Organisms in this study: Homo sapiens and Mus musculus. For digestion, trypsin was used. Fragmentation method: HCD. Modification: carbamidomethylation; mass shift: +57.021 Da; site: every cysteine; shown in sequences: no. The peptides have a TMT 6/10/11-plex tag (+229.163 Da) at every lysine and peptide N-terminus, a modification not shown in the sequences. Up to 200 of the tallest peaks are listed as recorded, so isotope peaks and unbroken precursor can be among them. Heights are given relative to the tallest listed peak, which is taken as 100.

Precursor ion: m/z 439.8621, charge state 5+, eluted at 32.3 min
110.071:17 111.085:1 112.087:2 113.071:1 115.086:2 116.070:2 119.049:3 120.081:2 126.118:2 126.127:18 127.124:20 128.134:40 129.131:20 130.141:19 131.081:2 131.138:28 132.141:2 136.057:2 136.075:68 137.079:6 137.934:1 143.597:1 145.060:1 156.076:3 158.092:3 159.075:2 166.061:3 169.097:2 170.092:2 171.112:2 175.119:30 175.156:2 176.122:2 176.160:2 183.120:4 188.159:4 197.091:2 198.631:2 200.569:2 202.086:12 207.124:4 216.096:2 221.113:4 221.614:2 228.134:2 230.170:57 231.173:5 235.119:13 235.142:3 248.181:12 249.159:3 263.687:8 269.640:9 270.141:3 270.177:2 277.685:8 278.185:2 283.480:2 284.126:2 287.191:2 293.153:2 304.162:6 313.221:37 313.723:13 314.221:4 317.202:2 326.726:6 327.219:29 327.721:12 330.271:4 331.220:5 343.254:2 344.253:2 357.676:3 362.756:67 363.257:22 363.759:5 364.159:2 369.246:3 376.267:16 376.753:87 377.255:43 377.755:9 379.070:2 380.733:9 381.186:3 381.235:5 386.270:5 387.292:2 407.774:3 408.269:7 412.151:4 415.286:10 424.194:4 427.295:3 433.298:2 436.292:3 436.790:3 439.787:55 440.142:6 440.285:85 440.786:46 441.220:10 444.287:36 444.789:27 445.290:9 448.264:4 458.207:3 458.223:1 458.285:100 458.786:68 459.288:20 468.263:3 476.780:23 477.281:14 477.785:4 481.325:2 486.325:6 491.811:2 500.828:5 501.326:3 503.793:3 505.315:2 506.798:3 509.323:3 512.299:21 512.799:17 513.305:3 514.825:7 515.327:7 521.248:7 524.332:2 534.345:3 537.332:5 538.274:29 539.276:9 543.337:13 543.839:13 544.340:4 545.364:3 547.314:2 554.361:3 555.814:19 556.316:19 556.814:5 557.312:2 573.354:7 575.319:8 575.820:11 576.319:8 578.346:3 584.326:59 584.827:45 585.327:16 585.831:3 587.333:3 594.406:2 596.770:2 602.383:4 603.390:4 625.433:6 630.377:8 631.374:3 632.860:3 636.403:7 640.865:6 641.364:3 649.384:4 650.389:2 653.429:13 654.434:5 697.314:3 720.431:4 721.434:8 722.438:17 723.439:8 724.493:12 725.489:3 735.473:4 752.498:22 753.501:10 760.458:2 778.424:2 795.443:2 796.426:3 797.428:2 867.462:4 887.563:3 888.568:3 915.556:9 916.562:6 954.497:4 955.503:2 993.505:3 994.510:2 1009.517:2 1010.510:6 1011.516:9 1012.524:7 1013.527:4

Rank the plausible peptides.
RPAVVYIGSAGKPHER [99%]

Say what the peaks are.
  110.071 H immonium
  112.087 R-NH3 immonium
  126.118 reporter
  126.127 reporter
  127.124 reporter
  128.134 reporter
  129.131 reporter
  130.141 reporter
  131.081 int(SA-CO)
  131.138 reporter
  132.141 reporter 13C
  136.075 Y immonium
  137.079 Y immonium 13C
  145.060 int(GS)
  158.092 y1-NH3
  159.075 int(SA)
  169.097 int(PA)
  171.112 int(AV)
  175.119 y1
  176.122 y1 13C
  207.124 int(PH-CO)
  216.096 int(GSA)
  221.113 y3 2+
  221.614 y3 2+ 13C
  230.170 tag ion
  231.173 tag ion 13C
  235.119 int(PH)
  269.640 y4 2+
  270.141 y4 2+ 13C
  277.685 b3 2+
  278.185 b3 2+ 13C
  304.162 y2
  327.219 b4 2+
  327.721 b4 2+ 13C
  364.159 int(PHE)
  376.753 b5 2+
  377.255 b5 2+ 13C
  377.755 b5 2+ 13C2
  386.270 b1
  387.292 int(GK-CO)
  415.286 int(GK)
  424.194 y3-NH3
  458.285 b6 2+
  458.786 b6 2+ 13C
  459.288 b6 2+ 13C2
  468.263 y6-NH3 2+
  476.780 y6 2+
  477.281 y6 2+ 13C
  477.785 y6 2+ 13C2
  486.325 int(AGK)
  512.299 y7 2+
  512.799 y7 2+ 13C
  513.305 y7 2+ 13C2
  514.825 b7 2+
  515.327 b7 2+ 13C
  521.248 y4-NH3
  537.332 b3-NH3
  538.274 y4
  539.276 y4 13C
  543.337 b8 2+
  543.839 b8 2+ 13C
  544.340 b8 2+ 13C2
  554.361 b3
  555.814 y8 2+
  556.316 y8 2+ 13C
  556.814 y8 2+ 13C2
  557.312 y8 2+ 13C3
  573.354 int(SAGK)
  575.319 y9-H2O 2+
  575.820 y9-H2O 2+ 13C
  576.319 y9-H2O 2+ 13C2
  584.326 y9 2+
  584.827 y9 2+ 13C
  585.327 y9 2+ 13C2
  585.831 y9 2+ 13C3
  625.433 a4
  636.403 b4-NH3
  640.865 y10 2+
  641.364 y10 2+ 13C
  653.429 b4
  654.434 b4 13C
  735.473 b5-NH3
  752.498 b5
  753.501 b5 13C
  887.563 a6
  915.556 b6
  916.562 b6 13C

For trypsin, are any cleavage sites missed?
It has none.

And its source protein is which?
Probable ATP-dependent RNA helicase DDX23 (DDX23, Q9BUQ8, Homo sapiens), residues 623 to 638; number of other genes with the same peptide: 1.

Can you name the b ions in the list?
b1, b3, b4, b5, b6, b7 and b8.

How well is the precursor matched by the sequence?
Calculated m/z 439.8621 implies an error of 0.0 ppm.